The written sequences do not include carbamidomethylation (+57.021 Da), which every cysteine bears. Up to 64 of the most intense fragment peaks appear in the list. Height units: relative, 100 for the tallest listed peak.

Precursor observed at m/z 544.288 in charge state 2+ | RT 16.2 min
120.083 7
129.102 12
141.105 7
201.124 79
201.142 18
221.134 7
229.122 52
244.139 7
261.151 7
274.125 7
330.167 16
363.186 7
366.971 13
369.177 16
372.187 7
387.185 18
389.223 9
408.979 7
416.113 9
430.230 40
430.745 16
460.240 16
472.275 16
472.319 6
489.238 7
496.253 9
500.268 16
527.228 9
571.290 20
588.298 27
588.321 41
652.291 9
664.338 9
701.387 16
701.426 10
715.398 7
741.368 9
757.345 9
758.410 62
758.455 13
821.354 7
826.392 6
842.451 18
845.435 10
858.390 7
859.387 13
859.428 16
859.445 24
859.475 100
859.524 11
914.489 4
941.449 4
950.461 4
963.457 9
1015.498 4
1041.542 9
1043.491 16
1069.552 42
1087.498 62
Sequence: DITGLQAQNK
Confidence: high, 99%
Molecular formula: C45H78N14O17 | Backbone bonds with an ion: 8 of 9 | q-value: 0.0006 | Precursor neutral mass: 1086.561 Da | Stretches of unproven order: D1-I2
Fragment annotation: 129.10 y1-H2O; 201.12 a2; 229.12 b2; 244.14 y2-NH3; 261.15 y2; 330.17 b3; 369.18 b4-H2O; 372.19 y3-NH3; 387.19 b4; 389.22 y3; 430.23 y8^2+; 460.24 y4; 472.28 a5; 500.27 b5; 571.29 y5-NH3; 588.32 y5; 701.39 y6; 741.37 y7-NH3; 758.41 y7; 842.45 y8-NH3; 859.48 y8; 941.45 b9

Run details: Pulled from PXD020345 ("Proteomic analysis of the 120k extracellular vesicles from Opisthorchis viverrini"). Source organism: Opisthorchis viverrini. The sample: material: 120k extracellular vesicles from adult worm excretory/secretory products; medium: RPMI 1640 with 1% glucose; extract: intravesicular cargo proteins (sonication release); fraction: gel slice 4. Digestion of the proteins employed trypsin. The instrument was TripleTOF 6600.